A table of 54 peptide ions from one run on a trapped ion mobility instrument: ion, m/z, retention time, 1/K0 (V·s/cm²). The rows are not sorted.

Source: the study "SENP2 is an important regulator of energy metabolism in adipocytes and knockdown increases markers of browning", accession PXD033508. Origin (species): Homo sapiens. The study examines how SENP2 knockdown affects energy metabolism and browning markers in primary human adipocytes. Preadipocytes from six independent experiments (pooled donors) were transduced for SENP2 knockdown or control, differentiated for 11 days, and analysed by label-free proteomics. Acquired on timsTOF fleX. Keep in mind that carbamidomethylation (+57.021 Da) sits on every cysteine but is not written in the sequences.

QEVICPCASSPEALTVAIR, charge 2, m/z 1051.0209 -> 1/K0 1.161, RT 44.6 min
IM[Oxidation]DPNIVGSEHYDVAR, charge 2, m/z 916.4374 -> 1/K0 1.079, RT 21.0 min
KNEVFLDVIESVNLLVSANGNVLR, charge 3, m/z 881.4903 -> 1/K0 0.978, RT 80.5 min
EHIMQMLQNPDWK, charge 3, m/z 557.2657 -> 1/K0 0.787, RT 41.5 min
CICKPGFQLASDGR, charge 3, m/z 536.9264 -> 1/K0 0.856, RT 18.1 min
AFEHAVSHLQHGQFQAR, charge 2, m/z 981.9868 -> 1/K0 1.183, RT 10.9 min
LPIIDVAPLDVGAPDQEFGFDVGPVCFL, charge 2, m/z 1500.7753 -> 1/K0 1.403, RT 81.4 min
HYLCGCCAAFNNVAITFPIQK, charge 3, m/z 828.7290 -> 1/K0 0.921, RT 50.9 min
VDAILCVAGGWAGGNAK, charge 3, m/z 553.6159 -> 1/K0 0.847, RT 49.3 min
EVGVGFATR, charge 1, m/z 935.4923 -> 1/K0 1.256, RT 15.2 min
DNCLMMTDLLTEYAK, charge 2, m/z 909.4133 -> 1/K0 1.144, RT 71.1 min
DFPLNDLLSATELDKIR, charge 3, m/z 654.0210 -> 1/K0 0.916, RT 78.3 min
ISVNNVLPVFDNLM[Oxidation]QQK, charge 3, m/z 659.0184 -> 1/K0 0.894, RT 62.5 min
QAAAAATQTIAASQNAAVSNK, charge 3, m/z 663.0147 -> 1/K0 0.938, RT 14.2 min
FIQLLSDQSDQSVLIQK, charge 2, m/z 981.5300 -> 1/K0 1.157, RT 50.9 min
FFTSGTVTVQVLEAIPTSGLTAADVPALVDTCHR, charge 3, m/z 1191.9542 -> 1/K0 1.128, RT 79.0 min
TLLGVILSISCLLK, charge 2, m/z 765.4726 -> 1/K0 1.068, RT 81.6 min
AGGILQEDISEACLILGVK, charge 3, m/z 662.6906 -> 1/K0 0.860, RT 79.4 min
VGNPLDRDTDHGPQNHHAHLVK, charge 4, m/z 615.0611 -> 1/K0 0.851, RT 5.8 min
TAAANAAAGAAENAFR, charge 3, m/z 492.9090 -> 1/K0 0.827, RT 25.8 min
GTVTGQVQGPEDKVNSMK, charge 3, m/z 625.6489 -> 1/K0 0.861, RT 10.8 min
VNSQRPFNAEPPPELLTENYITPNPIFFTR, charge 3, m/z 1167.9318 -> 1/K0 1.086, RT 72.0 min
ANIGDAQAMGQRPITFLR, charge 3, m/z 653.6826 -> 1/K0 0.844, RT 38.0 min
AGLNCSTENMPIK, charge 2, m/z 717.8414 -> 1/K0 0.953, RT 18.0 min
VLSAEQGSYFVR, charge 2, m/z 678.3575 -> 1/K0 0.942, RT 28.1 min
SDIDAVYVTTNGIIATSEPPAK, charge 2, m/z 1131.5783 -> 1/K0 1.217, RT 50.7 min
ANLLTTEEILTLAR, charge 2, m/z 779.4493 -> 1/K0 0.998, RT 65.9 min
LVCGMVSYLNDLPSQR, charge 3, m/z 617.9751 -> 1/K0 0.856, RT 52.8 min
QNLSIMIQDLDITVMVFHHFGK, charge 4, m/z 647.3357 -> 1/K0 0.867, RT 79.7 min
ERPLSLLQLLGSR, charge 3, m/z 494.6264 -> 1/K0 0.787, RT 63.3 min
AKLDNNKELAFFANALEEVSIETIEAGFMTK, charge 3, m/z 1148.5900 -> 1/K0 1.128, RT 80.5 min
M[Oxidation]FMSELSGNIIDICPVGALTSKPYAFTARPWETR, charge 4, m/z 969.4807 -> 1/K0 1.122, RT 70.2 min
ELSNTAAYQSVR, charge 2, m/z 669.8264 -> 1/K0 0.921, RT 11.0 min
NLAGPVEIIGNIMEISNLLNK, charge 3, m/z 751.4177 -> 1/K0 0.941, RT 81.3 min
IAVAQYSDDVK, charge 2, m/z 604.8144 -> 1/K0 0.901, RT 16.1 min
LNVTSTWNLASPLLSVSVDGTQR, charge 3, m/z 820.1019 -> 1/K0 1.050, RT 75.1 min
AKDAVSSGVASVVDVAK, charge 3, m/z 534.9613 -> 1/K0 0.847, RT 27.6 min
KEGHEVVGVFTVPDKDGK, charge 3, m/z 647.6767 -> 1/K0 0.922, RT 16.3 min
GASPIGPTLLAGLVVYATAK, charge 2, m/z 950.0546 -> 1/K0 1.159, RT 80.1 min
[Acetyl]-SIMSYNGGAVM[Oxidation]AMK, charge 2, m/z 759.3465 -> 1/K0 1.037, RT 41.0 min
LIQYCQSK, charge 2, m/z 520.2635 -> 1/K0 0.818, RT 6.6 min
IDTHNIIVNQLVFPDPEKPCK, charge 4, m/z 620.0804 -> 1/K0 0.895, RT 47.1 min
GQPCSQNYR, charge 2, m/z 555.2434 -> 1/K0 0.830, RT 4.5 min
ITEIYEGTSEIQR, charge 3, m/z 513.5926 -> 1/K0 0.807, RT 22.1 min
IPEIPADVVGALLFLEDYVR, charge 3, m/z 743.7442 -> 1/K0 0.991, RT 81.6 min
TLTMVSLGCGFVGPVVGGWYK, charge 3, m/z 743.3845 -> 1/K0 1.002, RT 78.4 min
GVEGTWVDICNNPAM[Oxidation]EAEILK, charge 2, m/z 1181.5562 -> 1/K0 1.233, RT 54.8 min
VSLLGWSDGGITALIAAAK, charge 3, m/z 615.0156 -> 1/K0 0.878, RT 79.8 min
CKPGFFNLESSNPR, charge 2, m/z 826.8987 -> 1/K0 1.051, RT 28.0 min
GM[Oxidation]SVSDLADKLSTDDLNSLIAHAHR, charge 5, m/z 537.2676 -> 1/K0 0.781, RT 53.1 min
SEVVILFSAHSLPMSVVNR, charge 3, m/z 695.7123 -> 1/K0 0.947, RT 60.1 min
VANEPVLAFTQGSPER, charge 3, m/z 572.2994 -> 1/K0 0.863, RT 36.5 min
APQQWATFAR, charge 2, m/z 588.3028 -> 1/K0 0.877, RT 29.9 min
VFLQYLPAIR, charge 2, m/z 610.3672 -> 1/K0 0.906, RT 57.8 min